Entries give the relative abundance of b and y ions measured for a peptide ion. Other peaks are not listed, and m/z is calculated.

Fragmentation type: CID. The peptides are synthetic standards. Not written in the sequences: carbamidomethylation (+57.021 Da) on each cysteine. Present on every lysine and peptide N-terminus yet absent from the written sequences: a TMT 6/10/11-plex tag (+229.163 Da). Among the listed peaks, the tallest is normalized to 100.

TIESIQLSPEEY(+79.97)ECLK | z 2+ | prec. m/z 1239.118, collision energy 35
mz:1376.601 int:100 (y8)
mz:1014.603 int:96 (b7)
mz:1101.635 int:94 (b8)
mz:901.519 int:83 (b6)
mz:1463.633 int:72 (y9)
mz:1198.688 int:41 (b9)
mz:773.461 int:37 (b5)
mz:573.345 int:33 (b3)
mz:660.377 int:31 (b4)
mz:1576.717 int:28 (y10)
mz:649.390 int:14 (y3)
mz:1021.463 int:14 (y5)
mz:1279.548 int:14 (y7)
mz:376.276 int:12 (y1)
mz:1327.731 int:12 (b10)
mz:444.302 int:11 (b2)
mz:1150.505 int:11 (y6)
mz:1904.891 int:11 (y13)
mz:778.433 int:9 (y4)
mz:1074.013 int:7 (y15++)
mz:1456.773 int:7 (b11)
mz:489.360 int:4 (y2)
mz:1817.859 int:4 (y12)
mz:1828.845 int:4 (b13)
mz:688.804 int:3 (y8++)
mz:1017.471 int:3 (y14++)
mz:852.891 int:2 (y11++)
mz:909.433 int:2 (y12++)
mz:952.949 int:2 (y13++)
mz:1704.775 int:2 (y11)
mz:1988.876 int:2 (b14)
mz:732.320 int:1 (y9++)
mz:788.862 int:1 (y10++)

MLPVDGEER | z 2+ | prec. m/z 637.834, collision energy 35
mz:490.226 int:100 (y4)
mz:785.443 int:99 (b5)
mz:474.295 int:49 (b2)
mz:304.162 int:39 (y2)
mz:801.374 int:35 (y7)
mz:971.507 int:32 (b7)
mz:361.211 int:31 (b1)
mz:605.253 int:30 (y5)
mz:670.416 int:19 (b4)
mz:914.458 int:14 (y8)
mz:1100.550 int:11 (b8)
mz:571.348 int:8 (b3)
mz:704.321 int:3 (y6)
mz:842.464 int:3 (b6)
mz:401.190 int:1 (y7++)

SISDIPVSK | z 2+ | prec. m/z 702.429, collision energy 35
mz:632.345 int:100 (b4)
mz:659.429 int:78 (y4)
mz:772.513 int:57 (y5)
mz:745.429 int:44 (b5)
mz:463.308 int:15 (y2)
mz:974.572 int:14 (y7)
mz:430.286 int:9 (b2)
mz:317.202 int:8 (b1)
mz:376.276 int:7 (y1)
mz:517.318 int:5 (b3)
mz:887.540 int:5 (y6)
mz:941.551 int:5 (b7)
mz:1087.656 int:5 (y8)
mz:562.376 int:3 (y3)
mz:842.482 int:2 (b6)
mz:1028.583 int:2 (b8)

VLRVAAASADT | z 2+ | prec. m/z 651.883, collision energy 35
mz:592.353 int:100 (b10++)
mz:535.236 int:8 (y6)
mz:499.321 int:6 (b8++)
mz:455.805 int:3 (b7++)
mz:910.604 int:3 (b7)
mz:442.323 int:2 (b2)
mz:697.492 int:2 (b4)
mz:839.566 int:2 (b6)
mz:974.527 int:2 (y10)
mz:997.636 int:2 (b8)
mz:1068.673 int:2 (b9)
mz:329.239 int:1 (b1)
mz:384.768 int:1 (b5++)
mz:420.287 int:1 (b6++)
mz:598.424 int:1 (b3)
mz:768.529 int:1 (b5)

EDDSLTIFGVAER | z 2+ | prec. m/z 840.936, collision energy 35
mz:589.267 int:100 (b3)
mz:1092.605 int:91 (y10)
mz:1207.604 int:44 (b9)
mz:474.267 int:40 (y4)
mz:1003.515 int:19 (b7)
mz:791.441 int:18 (y7)
mz:1506.753 int:16 (b12)
mz:678.357 int:13 (y6)
mz:789.383 int:13 (b5)
mz:890.430 int:13 (b6)
mz:892.489 int:13 (y8)
mz:1150.583 int:13 (b8)
mz:1322.659 int:13 (y12)
mz:1306.673 int:11 (b10)
mz:359.213 int:10 (b1)
mz:1005.573 int:9 (y9)
mz:676.299 int:8 (b4)
mz:531.289 int:4 (y5)
mz:1377.710 int:4 (b11)
mz:375.199 int:3 (y3)
mz:339.682 int:2 (y6++)
mz:546.806 int:1 (y10++)
mz:661.833 int:1 (y12++)